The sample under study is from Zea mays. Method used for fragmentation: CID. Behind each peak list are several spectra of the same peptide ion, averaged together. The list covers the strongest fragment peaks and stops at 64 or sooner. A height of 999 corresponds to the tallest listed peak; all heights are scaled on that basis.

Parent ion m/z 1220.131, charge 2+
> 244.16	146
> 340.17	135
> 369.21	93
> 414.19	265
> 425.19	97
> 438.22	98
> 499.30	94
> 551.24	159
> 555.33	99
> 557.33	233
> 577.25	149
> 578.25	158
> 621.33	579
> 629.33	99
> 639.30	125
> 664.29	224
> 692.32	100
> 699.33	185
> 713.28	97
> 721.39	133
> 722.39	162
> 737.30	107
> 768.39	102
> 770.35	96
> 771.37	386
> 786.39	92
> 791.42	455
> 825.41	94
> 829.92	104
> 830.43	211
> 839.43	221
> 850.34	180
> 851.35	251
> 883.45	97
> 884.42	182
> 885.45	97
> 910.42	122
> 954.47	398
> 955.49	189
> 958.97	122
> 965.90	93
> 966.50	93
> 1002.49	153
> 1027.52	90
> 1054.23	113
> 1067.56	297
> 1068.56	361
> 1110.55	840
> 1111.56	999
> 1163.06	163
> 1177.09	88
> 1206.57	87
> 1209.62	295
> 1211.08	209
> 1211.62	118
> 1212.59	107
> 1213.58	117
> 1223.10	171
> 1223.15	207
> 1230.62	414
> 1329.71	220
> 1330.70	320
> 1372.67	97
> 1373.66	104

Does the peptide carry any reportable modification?
None.

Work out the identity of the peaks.
621.33 -> y5 | 768.39 -> y6 | 839.43 -> y7 | 1110.55 -> y10 | 1209.62 -> y11 | 1372.67 -> y12 | 369.21 -> b4 | 699.33 -> b7 | 770.35 -> b8 | 883.45 -> b9 | 954.47 -> b10 | 1067.56 -> b11 | 1230.62 -> b12 | 1329.71 -> b13 | 1027.52 -> y19-NH3++ | 438.22 -> b5-H2O | 1212.59 -> b12-H2O | 1213.58 -> b12-NH3 | 1211.08 -> prec-H2O++ | 1211.62 -> prec-NH3++ | 955.49 -> b10 isotope | 1068.56 -> b11 isotope | 1111.56 -> y10 isotope | 1330.70 -> b13 isotope | 1373.66 -> y12 isotope

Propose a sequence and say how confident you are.
SPAISDQALALYVPSSAFPSYVR
Certainty: highly likely, 95%
Alternative assignments: none

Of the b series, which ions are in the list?
b4, b7, b8, b9, b10, b11, b12 and b13.